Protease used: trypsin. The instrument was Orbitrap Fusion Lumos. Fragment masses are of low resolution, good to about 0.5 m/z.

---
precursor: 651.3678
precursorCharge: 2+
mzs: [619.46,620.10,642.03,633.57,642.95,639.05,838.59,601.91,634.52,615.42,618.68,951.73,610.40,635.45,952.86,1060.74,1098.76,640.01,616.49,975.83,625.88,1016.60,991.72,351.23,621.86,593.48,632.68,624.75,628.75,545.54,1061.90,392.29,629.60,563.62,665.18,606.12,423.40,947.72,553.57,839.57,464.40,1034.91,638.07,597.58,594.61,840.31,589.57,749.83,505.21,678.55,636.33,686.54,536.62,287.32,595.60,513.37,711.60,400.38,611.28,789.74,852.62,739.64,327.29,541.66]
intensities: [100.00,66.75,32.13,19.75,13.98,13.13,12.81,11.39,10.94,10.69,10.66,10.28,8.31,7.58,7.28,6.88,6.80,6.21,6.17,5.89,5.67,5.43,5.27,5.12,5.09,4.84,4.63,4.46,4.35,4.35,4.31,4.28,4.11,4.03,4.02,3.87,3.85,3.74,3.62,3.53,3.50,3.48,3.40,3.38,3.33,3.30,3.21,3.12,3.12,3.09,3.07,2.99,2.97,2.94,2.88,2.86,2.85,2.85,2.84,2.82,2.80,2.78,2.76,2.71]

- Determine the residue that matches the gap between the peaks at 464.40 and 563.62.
  The spacing comes out at 99.22. That corresponds to valine (V), residue mass 99.07.

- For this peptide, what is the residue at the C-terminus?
  Residue: lysine (K).

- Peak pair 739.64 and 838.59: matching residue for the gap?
  The two peaks differ by 98.95; this matches valine (V), residue mass 99.07.

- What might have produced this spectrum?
  GLRPESVVLM(+15.99)GK, probability 99%

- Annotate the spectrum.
  p-H2O(2+) 642.03, b8 838.59, b9 951.73, b9 isotope 952.86, b10 1098.76, y3 351.23, y5 563.62, b5 553.57, b8 isotope 839.57, y4 464.40, b7 739.64, b3 327.29

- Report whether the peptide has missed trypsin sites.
  No missed sites.

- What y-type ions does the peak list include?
  y3, y4 and y5.

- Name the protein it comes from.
  60S acidic ribosomal protein P0 (SELMODRAFT_268802, D8SKL7), residues 47 to 58 (not unique: other genes encoding it, 2).